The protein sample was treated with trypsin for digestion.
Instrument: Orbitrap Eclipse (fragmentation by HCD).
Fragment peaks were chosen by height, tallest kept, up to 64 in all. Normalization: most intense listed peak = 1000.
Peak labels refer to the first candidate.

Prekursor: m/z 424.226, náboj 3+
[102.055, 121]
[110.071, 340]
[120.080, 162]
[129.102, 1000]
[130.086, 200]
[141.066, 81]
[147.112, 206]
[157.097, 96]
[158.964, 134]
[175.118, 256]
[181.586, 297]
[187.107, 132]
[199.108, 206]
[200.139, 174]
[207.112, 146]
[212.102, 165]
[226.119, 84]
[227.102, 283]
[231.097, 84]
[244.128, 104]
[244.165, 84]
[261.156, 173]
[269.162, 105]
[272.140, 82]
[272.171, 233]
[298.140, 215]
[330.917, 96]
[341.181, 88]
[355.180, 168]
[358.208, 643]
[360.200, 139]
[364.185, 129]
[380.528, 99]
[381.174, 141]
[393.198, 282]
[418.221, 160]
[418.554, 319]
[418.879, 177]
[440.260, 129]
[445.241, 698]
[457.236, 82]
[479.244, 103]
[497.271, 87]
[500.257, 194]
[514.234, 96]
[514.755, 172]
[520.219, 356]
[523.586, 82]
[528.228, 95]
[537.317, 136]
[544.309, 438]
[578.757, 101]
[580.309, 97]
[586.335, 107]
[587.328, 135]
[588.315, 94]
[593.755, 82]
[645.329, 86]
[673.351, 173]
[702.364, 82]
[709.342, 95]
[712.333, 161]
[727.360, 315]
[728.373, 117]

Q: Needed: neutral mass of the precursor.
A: Computed: 1269.656 Da. Method: (m/z − 1.00728) × 3.

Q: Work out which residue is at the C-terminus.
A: Lysine (K)

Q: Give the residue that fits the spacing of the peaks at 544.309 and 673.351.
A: The spacing comes out at 129.042. That corresponds to glutamate (E), residue mass 129.043.

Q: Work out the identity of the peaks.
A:
y1+	147.112
y2+	261.156
y3+	358.208
y4+	445.241
y5+	544.309
y6+	673.351
b2+	200.139
b5+	497.271
b7+	727.360
b7++	364.185
b9++	457.236
y1-H2O+	129.102
y1-NH3+	130.086
y2-NH3+	244.128
y3-NH3+	341.181
b6-H2O+	580.309
b7-H2O++	355.180
parent-H2O+++	418.221
parent-NH3+++	418.554
internal PEA	298.140
internal PEATE	528.228
imm E	102.055

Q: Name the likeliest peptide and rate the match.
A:
1. AKPEATEVSPNK | 99%

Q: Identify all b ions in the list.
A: b2, b5, b7 and b9.

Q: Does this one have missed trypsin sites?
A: The peptide contains none.

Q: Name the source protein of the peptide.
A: Basal cell adhesion molecule (BCAM, P50895), residues 145 to 156.

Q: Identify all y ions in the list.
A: y1, y2, y3, y4, y5 and y6.